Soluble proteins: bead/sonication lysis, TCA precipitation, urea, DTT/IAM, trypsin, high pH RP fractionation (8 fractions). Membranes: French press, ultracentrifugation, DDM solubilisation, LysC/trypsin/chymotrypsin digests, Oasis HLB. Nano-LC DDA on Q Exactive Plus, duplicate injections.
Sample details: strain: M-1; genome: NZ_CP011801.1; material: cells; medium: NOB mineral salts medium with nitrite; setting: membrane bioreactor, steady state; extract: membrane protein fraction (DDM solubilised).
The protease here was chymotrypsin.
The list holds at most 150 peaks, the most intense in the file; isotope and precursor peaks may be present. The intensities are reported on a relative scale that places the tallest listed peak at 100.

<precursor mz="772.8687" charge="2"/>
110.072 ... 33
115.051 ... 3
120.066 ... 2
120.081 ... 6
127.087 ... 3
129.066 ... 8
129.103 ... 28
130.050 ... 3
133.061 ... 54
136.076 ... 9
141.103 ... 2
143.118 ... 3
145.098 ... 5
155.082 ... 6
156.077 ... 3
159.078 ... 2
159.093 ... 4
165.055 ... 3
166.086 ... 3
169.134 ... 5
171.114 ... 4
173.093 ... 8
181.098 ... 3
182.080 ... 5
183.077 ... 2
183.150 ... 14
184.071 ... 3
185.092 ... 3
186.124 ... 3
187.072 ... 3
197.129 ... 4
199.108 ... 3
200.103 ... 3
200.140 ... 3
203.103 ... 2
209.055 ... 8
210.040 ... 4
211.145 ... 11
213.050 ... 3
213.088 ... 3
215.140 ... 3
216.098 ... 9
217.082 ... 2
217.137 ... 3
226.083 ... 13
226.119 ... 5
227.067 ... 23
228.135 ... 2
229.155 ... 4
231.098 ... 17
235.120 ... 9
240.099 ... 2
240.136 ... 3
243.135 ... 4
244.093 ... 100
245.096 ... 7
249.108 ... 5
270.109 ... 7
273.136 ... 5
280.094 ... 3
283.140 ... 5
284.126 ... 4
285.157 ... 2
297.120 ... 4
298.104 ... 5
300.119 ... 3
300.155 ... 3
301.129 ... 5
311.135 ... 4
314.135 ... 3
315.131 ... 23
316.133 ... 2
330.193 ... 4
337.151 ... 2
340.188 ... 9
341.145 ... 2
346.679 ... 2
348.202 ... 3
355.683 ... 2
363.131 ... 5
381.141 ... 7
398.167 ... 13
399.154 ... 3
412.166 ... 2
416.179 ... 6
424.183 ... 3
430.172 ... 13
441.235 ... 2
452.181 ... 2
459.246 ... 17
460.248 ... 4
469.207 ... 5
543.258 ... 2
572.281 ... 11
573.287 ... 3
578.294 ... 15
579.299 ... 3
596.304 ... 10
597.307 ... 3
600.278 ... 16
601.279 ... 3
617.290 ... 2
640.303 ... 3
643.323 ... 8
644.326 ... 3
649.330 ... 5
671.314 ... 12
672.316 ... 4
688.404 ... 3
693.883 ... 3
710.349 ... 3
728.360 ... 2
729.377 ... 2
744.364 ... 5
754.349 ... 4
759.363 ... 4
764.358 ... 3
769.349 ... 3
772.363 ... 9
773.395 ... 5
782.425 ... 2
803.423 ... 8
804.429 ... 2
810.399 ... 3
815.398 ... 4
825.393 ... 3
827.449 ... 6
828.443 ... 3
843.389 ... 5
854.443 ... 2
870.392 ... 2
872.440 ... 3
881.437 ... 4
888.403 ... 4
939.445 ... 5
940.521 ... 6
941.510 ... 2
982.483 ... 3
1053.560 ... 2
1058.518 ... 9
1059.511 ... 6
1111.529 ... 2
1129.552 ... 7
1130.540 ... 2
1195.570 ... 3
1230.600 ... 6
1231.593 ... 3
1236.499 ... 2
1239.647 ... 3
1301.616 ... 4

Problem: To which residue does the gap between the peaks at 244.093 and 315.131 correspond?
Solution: Gap: 71.038 | Match: alanine (A) | Residue mass: 71.037

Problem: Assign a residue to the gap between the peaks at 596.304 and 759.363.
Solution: The observed gap, 163.059, agrees with the residue mass of tyrosine (Y), 163.063.

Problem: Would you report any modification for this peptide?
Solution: Negative.

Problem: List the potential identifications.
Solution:
- DQATAGLEYHPIET, high, 99%

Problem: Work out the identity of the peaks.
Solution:
  110.072 immonium H
  120.066 y1
  129.066 AG internal
  136.076 immonium Y
  143.118 GL-CO internal
  145.098 AT-CO internal
  155.082 AT-H2O internal
  171.114 GL internal
  173.093 AT internal
  183.150 PI-CO internal
  200.103 QA internal
  211.145 PI internal
  215.140 LE-CO internal
  216.098 a2
  226.083 b2-H2O
  227.067 b2-NH3
  231.098 y2-H2O
  235.120 HP internal
  243.135 LE internal
  244.093 b2
  245.096 b2+i
  249.108 y2
  273.136 YH-CO internal
  297.120 b3-H2O
  298.104 b3-NH3
  300.155 GLE internal
  301.129 YH internal
  315.131 b3
  316.133 b3+i
  340.188 PIE internal
  348.202 HPI internal
  398.167 b4-H2O
  399.154 b4-NH3
  416.179 b4
  430.172 EYH internal
  441.235 y4-H2O
  459.246 y4
  460.248 y4+i
  469.207 b5-H2O
  543.258 LEYH internal
  578.294 y5-H2O
  579.299 y5-H2O+i
  596.304 y5
  597.307 y5+i
  759.363 y6
  764.358 prec-NH3^2
  870.392 y7-H2O
  888.403 y7
  1058.518 y9
  1129.552 y10
  1230.600 y11
  1231.593 y11+i

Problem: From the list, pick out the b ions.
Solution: b2, b3 and b4.

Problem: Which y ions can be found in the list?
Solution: y1, y2, y4, y5, y6, y7, y9, y10 and y11.

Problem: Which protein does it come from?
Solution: Putative Vitamin B12 transporter BtuB (NITMOv2_1830, A0A0K2GBC1), residues 583 to 596.